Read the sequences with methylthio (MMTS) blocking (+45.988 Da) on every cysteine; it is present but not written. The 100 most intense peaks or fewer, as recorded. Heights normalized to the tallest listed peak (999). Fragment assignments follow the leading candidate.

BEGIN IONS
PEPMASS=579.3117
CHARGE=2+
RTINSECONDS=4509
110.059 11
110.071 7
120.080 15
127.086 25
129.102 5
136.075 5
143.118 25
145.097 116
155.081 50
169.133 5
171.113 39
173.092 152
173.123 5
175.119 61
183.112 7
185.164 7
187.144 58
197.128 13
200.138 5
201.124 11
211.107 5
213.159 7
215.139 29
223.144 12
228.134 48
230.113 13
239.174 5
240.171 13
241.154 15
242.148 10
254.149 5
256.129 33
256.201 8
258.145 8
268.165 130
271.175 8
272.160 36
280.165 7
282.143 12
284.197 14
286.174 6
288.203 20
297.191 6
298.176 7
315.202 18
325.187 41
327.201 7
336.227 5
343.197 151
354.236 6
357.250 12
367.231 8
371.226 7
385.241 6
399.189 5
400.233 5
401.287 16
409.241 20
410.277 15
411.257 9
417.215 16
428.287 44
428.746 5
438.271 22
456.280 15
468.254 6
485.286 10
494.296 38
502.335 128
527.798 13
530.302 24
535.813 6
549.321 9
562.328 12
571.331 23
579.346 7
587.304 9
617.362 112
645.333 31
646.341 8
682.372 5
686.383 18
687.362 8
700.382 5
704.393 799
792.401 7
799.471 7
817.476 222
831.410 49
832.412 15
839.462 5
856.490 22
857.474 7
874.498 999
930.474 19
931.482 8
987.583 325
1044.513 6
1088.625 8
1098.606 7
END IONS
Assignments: y1 (175.119), y4 (417.215), y5 (530.302), y6 (645.333), y7 (831.410), y8 (930.474), y9 (1044.513), b2 (228.134), b3 (327.201), b2-NH3 (211.107), a2 (200.138), y6 13C (646.341), y7 13C (832.412), y8 13C (931.482)
Hits:
#1 LNVWDIGGQR (0.90)
PTMs: none | Elemental formula: C51H80N16O15 | Mass error: +8.6 ppm | Protein match: ADP-ribosylation factor-like protein 3 (Arl3, P37996) | Taxon: Rattus norvegicus | Precursor neutral mass: 1156.609 Da

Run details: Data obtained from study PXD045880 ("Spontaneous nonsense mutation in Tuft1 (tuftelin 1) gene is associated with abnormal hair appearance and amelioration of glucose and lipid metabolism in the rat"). Sample origin: Rattus norvegicus. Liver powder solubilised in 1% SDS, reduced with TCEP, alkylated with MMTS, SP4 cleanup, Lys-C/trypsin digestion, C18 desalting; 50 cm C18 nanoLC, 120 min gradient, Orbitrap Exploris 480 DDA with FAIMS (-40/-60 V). Sample conditions: strain: BXH6 recombinant inbred; material: liver; genotype: wild type. Peptides were generated by digestion with trypsin. Setup: Orbitrap Exploris 480, HCD.